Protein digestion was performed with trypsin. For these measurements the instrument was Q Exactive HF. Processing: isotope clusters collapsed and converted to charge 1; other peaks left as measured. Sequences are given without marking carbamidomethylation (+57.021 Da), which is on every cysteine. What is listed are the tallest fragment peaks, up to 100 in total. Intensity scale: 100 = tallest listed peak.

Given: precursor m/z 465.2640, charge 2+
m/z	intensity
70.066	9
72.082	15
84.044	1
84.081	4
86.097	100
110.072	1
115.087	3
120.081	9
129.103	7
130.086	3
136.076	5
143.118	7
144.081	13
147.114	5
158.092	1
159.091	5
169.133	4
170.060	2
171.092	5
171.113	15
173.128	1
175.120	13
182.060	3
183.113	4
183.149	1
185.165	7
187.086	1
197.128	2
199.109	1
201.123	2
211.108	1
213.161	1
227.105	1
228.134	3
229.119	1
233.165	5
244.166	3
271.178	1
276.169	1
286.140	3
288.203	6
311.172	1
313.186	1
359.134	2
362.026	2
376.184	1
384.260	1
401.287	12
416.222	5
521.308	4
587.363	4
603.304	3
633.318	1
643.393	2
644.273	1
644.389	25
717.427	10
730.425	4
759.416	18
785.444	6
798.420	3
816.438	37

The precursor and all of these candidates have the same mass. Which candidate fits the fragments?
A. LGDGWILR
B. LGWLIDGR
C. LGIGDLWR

Option A: LGDGWILR. The b and y ions that match come to 9 for A, 4 for B and 4 for C.

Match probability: 99%
Assignments: 175.120 (y1), 288.203 (y2), 401.287 (y3), 587.363 (y4), 644.389 (y5), 759.416 (y6), 816.438 (y7), 171.113 (b2), 286.140 (b3), 158.092 (y1-NH3), 271.178 (y2-NH3), 384.260 (y3-NH3), 798.420 (y7-H2O), 143.118 (a2), 359.134 (int. DGW), 86.097 (imm L/I), 159.091 (imm W)